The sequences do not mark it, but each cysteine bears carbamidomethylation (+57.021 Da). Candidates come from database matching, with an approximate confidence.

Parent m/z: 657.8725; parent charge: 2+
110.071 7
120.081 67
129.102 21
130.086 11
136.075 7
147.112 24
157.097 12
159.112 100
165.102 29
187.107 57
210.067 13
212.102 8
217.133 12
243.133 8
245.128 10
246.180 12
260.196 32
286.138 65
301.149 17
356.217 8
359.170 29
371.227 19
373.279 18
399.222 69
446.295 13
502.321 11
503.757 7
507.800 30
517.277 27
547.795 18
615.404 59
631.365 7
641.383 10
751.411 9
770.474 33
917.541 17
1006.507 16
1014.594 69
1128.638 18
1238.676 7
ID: SVNPFNPITVVK
Match probability: 99%
Close rivals: none close
Mods: none; Formula: C61H99N15O17; Mass error: -3.0 ppm; Share of listed intensity explained: 54%; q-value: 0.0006; Observed mass: 1313.730 Da
Peak assignments: 159.112: a2 | 1014.594: y9 | 120.081: immonium F | 187.107: b2 | 770.474: y7 | 507.800: y9++ | 359.170: int NPF | 147.112: y1 | 129.102: y1-H2O | 1128.638: y10 | 917.541: y8 | 301.149: b3 | 446.295: y4 | 217.133: int PF-CO | 246.180: y2 | 130.086: y1-NH3 | 245.128: int PF | 212.102: int NP

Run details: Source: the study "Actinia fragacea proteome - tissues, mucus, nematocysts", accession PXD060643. The sample material stems from Actinia fragacea. For digestion, trypsin was used. Acquired on Q Exactive HF with HCD.